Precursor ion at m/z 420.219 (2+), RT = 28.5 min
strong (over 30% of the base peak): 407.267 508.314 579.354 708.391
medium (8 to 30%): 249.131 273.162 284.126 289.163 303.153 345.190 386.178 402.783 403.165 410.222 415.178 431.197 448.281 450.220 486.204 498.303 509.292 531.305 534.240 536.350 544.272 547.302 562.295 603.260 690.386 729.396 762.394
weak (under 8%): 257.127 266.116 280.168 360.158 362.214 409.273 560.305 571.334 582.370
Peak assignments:
407.267  y3 +FLK
508.314  y4 +T
579.354  y5 +A
708.391  y6 +E
690.386  y6-H2O
Assignment: MEATFLK
Match confidence: very high
Molecular formula: C38H62N8O11S | Backbone bonds with an ion: 4 of 6 | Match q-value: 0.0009 | Observed mass: 838.423 Da | Order not shown by the fragments: F5-K7

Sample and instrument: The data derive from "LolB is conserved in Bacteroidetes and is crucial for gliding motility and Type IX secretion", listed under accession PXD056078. Sample species: Flavobacterium johnsoniae. The peptides result from digestion with trypsin. Spectra from timsTOF Pro.